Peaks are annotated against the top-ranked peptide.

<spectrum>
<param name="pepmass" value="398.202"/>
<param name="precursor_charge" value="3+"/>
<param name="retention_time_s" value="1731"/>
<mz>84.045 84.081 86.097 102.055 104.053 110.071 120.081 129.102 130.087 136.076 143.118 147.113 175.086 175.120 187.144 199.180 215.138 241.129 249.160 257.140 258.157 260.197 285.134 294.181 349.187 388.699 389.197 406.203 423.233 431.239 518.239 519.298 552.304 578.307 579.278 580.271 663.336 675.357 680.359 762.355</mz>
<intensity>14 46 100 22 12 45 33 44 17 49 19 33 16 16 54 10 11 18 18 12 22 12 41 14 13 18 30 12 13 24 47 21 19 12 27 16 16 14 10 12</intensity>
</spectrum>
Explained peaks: 518.239 = b(4), 84.081 = imm K-NH3, 110.071 = imm H, 129.102 = y(1)-H2O, 120.081 = imm F, 147.113 = y(1), 389.197 = b(3), 431.239 = y(3), 102.055 = imm E, 258.157 = b(2), 241.129 = b(2)-NH3, 130.087 = y(1)-NH3, 84.045 = imm E-H2O, 675.357 = y(5), 294.181 = y(2), 578.307 = y(4), 762.355 = b(6), 104.053 = imm M
Best candidate: TRMEPFHFK, probability 0.99
Mods: none
Formula: C55H81N15O13S
Explained intensity: 47%
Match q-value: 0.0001
Protein match: Plasma protease C1 inhibitor (SERPING1, P05155)
Precursor neutral mass: 1191.584 Da
Residues the ladder does not order: T1-R2

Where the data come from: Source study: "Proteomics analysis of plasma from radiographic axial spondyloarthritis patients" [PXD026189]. The sample analysed here came from Homo sapiens. Plasma depleted of six abundant proteins (Hu6 affinity cartridge), short SDS-PAGE migration, single band excised, trypsin digestion, label-free LC-MS/MS on Q Exactive HF. Conditions of this sample: material: depleted plasma; treatment: adalimumab; clinical group: axial spondyloarthritis, non-responder. Digestion enzyme: trypsin. The spectra were recorded on Q Exactive HF.